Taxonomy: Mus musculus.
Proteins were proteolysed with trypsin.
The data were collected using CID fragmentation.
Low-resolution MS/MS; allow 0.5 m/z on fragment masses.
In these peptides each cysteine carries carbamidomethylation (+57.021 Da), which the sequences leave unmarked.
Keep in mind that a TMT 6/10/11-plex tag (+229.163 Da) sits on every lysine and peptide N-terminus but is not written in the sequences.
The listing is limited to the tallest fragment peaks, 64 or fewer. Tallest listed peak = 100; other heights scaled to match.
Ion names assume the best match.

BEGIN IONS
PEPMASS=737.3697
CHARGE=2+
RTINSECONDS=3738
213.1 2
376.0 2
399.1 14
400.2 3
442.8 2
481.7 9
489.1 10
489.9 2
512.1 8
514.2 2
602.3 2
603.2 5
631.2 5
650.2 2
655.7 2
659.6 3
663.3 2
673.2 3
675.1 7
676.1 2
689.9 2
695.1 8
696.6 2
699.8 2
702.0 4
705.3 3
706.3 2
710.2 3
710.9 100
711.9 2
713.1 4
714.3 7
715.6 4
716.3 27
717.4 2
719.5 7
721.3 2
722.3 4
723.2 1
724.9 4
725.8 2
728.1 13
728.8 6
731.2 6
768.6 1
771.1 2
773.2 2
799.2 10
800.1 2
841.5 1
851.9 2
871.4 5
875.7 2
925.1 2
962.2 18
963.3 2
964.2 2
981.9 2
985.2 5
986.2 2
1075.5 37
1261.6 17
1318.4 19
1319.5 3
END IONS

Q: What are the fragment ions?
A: 399.1 (y3), 400.2 (y3 M+1), 489.1 (b3), 489.9 (b3 M+1), 512.1 (y4), 603.2 (b4), 675.1 (y5), 676.1 (y5 M+1), 728.1 (precursor-18^2), 799.2 (b6), 800.1 (b6 M+1), 871.4 (y7), 962.2 (b7), 963.3 (b7 M+1), 985.2 (y8), 986.2 (y8 M+1), 1075.5 (b8), 1261.6 (b9), 1318.4 (b10), 1319.5 (b10 M+1)

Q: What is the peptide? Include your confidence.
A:
* SGDNPVYIWGH: firm, 99%

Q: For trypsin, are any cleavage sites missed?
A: Missed cleavages: none.